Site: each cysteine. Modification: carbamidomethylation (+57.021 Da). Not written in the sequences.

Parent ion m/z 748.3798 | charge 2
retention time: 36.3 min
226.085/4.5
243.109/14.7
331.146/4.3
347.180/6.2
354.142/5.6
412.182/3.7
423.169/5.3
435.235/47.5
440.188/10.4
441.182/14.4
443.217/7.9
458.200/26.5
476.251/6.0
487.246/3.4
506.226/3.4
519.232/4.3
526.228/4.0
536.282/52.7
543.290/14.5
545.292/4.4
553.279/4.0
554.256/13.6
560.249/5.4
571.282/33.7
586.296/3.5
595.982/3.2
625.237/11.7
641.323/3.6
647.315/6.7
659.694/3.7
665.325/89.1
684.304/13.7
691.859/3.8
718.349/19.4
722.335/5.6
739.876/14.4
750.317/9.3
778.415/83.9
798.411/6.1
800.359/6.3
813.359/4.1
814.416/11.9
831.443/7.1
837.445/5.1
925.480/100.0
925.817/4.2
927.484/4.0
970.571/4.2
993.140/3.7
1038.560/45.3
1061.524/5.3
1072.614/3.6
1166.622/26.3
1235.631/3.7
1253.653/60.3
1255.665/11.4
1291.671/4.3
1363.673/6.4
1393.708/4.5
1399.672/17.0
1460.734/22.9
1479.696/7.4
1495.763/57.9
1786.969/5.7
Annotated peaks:
mz,ion
925.480,y7
665.325,y5
778.415,y6
1253.653,y10
1495.763,precursor
536.282,y4
435.235,y3
1038.560,y8
571.282,b5
458.200,b4
1166.622,y9
718.349,b6
243.109,b2
543.290,a5
739.876,precursor-NH3++
554.256,b5-NH3
814.416,b7-NH3
440.188,b4-H2O
831.443,b7
647.315,y5-H2O
476.251,internal SQLF
1061.524,b9
226.085,b2-NH3
553.279,b5-H2O
1235.631,y10-H2O
Suggested sequence: NQSQLFIETPYR
Confidence: 0.50
Lower-ranked matches: NQSQIFIETPYR, probability 0.50
Neutral mass: 1494.745 Da

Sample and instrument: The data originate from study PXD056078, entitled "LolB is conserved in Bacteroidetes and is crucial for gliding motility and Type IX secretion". Sampled organism(s): Flavobacterium johnsoniae. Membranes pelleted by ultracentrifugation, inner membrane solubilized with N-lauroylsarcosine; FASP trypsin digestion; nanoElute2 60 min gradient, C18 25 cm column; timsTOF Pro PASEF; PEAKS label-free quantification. Proteins were digested with trypsin. For these measurements the instrument was timsTOF Pro.